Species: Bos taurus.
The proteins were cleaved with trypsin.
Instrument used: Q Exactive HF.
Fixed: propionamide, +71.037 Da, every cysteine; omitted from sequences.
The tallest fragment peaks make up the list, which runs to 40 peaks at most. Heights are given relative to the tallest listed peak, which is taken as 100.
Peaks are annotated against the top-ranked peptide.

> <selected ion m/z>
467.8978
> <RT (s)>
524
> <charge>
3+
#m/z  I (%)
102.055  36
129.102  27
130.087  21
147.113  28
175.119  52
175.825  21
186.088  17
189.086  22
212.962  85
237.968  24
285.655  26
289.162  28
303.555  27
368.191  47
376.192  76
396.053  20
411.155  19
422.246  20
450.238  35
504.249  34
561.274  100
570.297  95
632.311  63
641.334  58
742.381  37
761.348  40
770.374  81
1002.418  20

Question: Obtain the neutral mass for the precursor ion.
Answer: 1400.672 Da, obtained as 3 × (m/z − 1.00728).

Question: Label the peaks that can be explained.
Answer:
ion	m/z
immonium E	102.055
y1	175.119
int QG	186.088
b5(2+)	285.655
y3	289.162
b3-17	368.191
y4	376.192
y5	504.249
y6	561.274
b5	570.297
y7	632.311
b6	641.334
a7	742.381
y8	761.348
b7	770.374

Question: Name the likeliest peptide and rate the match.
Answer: RVEQGAEAGQSGGR (confidence 99%)

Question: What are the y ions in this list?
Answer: y1, y3, y4, y5, y6, y7 and y8.

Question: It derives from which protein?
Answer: Dehydrogenase/reductase SDR family member 11 (DHRS11, A0A452DID6), residues 46 to 59.

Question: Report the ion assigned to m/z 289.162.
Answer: Identity of m/z 289.162: y3 - the last 3 residues (GGR), charge 1+.

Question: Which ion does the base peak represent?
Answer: m/z 561.274: y6, the last 6 residues (GQSGGR), charge 1+.